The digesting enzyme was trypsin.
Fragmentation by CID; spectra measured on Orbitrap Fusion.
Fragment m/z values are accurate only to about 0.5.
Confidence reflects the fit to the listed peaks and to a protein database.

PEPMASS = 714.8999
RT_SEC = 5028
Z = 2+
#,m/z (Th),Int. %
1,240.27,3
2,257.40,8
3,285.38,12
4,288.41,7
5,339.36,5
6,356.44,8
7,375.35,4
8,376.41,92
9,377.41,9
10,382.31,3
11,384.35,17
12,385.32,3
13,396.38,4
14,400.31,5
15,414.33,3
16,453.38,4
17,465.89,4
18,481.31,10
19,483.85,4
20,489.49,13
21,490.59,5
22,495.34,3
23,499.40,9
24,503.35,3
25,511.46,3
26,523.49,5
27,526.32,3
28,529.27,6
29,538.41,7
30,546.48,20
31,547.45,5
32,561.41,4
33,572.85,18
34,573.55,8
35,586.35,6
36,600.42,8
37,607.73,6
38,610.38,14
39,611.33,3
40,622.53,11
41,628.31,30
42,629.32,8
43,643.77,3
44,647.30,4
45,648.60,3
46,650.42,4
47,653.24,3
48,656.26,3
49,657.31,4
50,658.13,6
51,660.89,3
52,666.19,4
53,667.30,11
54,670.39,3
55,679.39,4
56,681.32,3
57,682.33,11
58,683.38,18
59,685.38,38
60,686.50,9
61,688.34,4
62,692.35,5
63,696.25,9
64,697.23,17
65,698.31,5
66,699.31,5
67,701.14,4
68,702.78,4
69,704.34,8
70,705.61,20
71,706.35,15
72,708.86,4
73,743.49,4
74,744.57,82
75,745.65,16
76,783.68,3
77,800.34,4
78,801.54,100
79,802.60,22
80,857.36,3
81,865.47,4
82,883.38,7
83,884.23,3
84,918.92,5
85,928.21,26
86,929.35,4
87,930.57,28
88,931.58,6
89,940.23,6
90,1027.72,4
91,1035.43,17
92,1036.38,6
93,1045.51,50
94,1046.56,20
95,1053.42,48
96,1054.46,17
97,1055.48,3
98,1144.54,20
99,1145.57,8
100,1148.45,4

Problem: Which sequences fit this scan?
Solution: GGAVVDEGPTGIK[TMT6plex] (prob. 0.99)

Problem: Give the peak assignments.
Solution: 285.38: b4 | 376.41: y1 | 377.41: y1+i | 384.35: b5 | 385.32: b5+i | 481.31: b6-18 | 489.49: y2 | 490.59: y2+i | 499.40: b6 | 546.48: y3 | 547.45: y3+i | 572.85: y9(2+) | 610.38: b7-18 | 611.33: b7-18+i | 622.53: y10(2+) | 628.31: b7 | 629.32: b7+i | 667.30: b8-18 | 685.38: b8 | 686.50: b8+i | 744.57: y5 | 745.65: y5+i | 801.54: y6 | 802.60: y6+i | 865.47: b10-18 | 883.38: b10 | 884.23: b10+i | 930.57: y7 | 931.58: y7+i | 1035.43: b12-18 | 1036.38: b12-18+i | 1045.51: y8 | 1046.56: y8+i | 1053.42: b12 | 1054.46: b12+i | 1144.54: y9 | 1145.57: y9+i

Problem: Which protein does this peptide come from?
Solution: Monocarboxylate transporter 4 (Slc16a3, P57787), residues 2 to 14.

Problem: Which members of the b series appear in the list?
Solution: b4, b5, b6, b7, b8, b10 and b12.

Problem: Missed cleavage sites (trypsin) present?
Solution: There are none.

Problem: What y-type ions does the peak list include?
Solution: y1, y2, y3, y5, y6, y7, y8, y9 and y10.